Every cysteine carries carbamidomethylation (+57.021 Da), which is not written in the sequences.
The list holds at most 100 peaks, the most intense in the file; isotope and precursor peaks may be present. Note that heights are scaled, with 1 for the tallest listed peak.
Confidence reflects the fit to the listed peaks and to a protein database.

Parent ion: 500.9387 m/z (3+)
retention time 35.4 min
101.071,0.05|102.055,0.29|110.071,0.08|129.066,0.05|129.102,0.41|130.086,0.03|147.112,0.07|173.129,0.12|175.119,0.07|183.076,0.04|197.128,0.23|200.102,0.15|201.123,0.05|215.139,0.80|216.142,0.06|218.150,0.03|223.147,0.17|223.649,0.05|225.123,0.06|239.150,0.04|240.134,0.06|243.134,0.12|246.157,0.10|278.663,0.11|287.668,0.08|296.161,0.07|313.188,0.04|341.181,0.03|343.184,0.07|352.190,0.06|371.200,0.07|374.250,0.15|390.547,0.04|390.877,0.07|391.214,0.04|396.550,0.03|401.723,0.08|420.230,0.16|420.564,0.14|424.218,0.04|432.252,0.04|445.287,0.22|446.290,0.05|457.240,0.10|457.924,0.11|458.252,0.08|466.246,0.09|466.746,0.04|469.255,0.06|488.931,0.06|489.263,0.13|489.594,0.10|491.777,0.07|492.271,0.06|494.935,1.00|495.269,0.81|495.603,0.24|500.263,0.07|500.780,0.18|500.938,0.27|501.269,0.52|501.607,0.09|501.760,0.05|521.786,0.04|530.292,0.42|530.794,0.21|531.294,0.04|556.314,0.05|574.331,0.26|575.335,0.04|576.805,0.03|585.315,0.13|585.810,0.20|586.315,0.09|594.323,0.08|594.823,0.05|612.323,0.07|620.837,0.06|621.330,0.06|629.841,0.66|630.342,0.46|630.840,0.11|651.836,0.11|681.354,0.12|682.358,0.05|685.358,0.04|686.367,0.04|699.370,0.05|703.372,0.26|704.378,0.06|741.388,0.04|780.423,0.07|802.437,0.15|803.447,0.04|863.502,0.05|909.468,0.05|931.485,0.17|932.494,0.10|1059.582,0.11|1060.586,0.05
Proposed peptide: EIAQKEVEEAKAR
Reliability: 0.99
Mods: none; Elemental formula: C63H109N19O23; Theoretical neutral mass: 1499.7944 Da; Explained intensity: 75%; Bond coverage: 12 of 12; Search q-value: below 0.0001
Fragment annotation:
ion	m/z
imm. Q	101.071
a1	102.055
y1	175.119
AQ internal	200.102
a2	215.139
a2 M+1	216.142
y4++	223.147
y4++ M+1	223.649
b2-H2O	225.123
b2	243.134
y2	246.157
y5-H2O++	278.663
y5++	287.668
b3-H2O	296.161
IAQ internal	313.188
b6-H2O++	341.181
y6-H2O++	343.184
y6++	352.190
y3	374.250
y10+++	396.550
y7++	401.723
y11+++	420.230
y11+++ M+1	420.564
b4-H2O	424.218
y4	445.287
y4 M+1	446.290
y8-H2O++	457.240
y12+++	457.924
y8++	466.246
y8++ M+1	466.746
parent-H2O+++	494.935
parent-H2O+++ M+1	495.269
parent-H2O+++ M+2	495.603
parent+++	500.938
y9++	530.292
y9++ M+1	530.794
y9++ M+2	531.294
y5-H2O	556.314
y5	574.331
y5 M+1	575.335
y10-H2O++	585.315
y10-NH3++	585.810
y10-NH3++ M+1	586.315
y10++	594.323
y10++ M+1	594.823
y11-H2O++	620.837
y11-NH3++	621.330
y11++	629.841
y11++ M+1	630.342
y11++ M+2	630.840
b6-H2O	681.354
b6-H2O M+1	682.358
y6-H2O	685.358
b6	699.370
y6	703.372
y6 M+1	704.378
b7-H2O	780.423
y7	802.437
y7 M+1	803.447
b8-H2O	909.468
y8	931.485
y8 M+1	932.494
y9	1059.582
y9 M+1	1060.586

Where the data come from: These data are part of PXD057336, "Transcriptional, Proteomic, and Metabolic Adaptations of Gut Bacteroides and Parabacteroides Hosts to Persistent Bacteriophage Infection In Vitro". The protein sample was treated with trypsin for digestion. The measurements used Orbitrap Exploris 480 as the mass spectrometer and HCD for fragmentation.